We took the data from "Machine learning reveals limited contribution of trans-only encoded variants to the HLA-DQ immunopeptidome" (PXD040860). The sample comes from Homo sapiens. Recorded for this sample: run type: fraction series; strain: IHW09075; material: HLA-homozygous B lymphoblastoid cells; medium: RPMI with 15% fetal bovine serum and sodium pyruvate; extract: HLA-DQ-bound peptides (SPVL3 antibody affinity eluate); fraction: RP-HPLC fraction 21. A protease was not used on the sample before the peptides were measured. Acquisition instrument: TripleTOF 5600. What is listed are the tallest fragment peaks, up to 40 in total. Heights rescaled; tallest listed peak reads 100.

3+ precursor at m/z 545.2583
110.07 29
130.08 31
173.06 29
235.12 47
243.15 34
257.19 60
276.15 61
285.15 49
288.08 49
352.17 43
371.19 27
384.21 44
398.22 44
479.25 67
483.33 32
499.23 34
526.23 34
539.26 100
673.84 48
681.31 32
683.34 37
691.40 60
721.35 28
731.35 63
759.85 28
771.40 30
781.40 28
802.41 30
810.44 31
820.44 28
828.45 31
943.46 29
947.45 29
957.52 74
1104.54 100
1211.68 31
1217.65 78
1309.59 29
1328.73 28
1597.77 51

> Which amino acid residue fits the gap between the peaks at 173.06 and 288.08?
The residue mass of aspartate (D) is 115.03, which matches the gap of 115.02.

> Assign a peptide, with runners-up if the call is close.
DGDEIFHVDMAKKE
Probability: 0.99

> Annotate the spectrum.
110.07 = H immonium, 173.06 = b2+, 257.19 = KK internal, 276.15 = y2+, 288.08 = b3+, 352.17 = y6-H2O++, 384.21 = FHV internal, 398.22 = IFH internal, 479.25 = y8++, 499.23 = FHVD internal, 539.26 = parent-H2O+++, 673.84 = y11++, 721.35 = y6+, 731.35 = y12++, 759.85 = y13++, 802.41 = y7-H2O+, 820.44 = y7+, 957.52 = y8+, 1104.54 = y9+, 1217.65 = y10+

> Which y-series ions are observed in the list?
y2, y6, y7, y8, y9, y10, y11, y12 and y13.

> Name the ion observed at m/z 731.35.
m/z 731.35 is y12++: the last 12 residues (DEIFHVDMAKKE), charge 2+.

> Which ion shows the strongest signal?
m/z 1104.54 corresponds to y9+, i.e. the last 9 residues (FHVDMAKKE), charge 1+.